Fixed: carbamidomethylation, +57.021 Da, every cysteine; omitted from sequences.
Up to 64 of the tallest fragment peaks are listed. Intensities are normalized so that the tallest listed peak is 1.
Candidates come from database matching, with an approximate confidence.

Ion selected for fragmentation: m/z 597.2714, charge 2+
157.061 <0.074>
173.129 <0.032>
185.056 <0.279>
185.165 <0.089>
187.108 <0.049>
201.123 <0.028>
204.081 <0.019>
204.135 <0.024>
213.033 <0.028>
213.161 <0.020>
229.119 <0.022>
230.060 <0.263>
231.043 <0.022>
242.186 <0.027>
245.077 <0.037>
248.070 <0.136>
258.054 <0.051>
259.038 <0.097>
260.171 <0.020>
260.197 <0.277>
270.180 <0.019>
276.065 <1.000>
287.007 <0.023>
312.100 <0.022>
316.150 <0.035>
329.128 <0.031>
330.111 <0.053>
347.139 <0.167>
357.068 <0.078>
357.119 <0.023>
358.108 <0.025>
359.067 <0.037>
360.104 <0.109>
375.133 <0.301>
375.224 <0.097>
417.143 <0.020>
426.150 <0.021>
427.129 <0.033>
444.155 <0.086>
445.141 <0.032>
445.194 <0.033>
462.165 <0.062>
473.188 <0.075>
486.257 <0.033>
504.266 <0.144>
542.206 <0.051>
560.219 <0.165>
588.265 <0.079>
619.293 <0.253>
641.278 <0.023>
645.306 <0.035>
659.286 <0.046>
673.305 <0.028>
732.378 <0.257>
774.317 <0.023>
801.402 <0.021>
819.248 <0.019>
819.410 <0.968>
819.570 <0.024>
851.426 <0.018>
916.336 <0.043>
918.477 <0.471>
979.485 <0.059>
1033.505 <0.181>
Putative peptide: CDVSLDEDIK (0.99)
Modified residues: only the fixed ones | Molecular formula: C48H80N12O21S | Matched intensity: 74% | Source protein: Enoyl-[acyl-carrier-protein] reductase [NADH] FabI (fabI, O67505) | Residues: 63-72 | Precursor neutral mass: 1192.528 Da | Residues the ladder does not order: I9-K10
Ions assigned: 276.065 b2+; 819.410 y7+; 918.477 y8+; 375.133 b3+; 260.197 y2+; 732.378 y6+; 619.293 y5+; 1033.505 y9+; 347.139 a3+; 504.266 y4+; 248.070 a2+; 360.104 DED internal; 375.224 y3+; 444.155 b4-H2O+; 588.265 parent-H2O++; 473.188 LDED internal; 462.165 b4+; 258.054 b2-H2O+; 187.108 VS internal; 916.336 b8-H2O+; 245.077 DE internal; 316.150 SLD internal; 486.257 y4-H2O+; 445.194 SLDE internal; 173.129 SL-CO internal; 201.123 SL internal; 242.186 y2-H2O+; 357.119 b3-H2O+; 229.119 LD internal; 801.402 y7-H2O+

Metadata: Derived from Aquifex aeolicus. Proteins were subjected to digestion with trypsin. The instrument was Q Exactive, and the fragmentation method was HCD.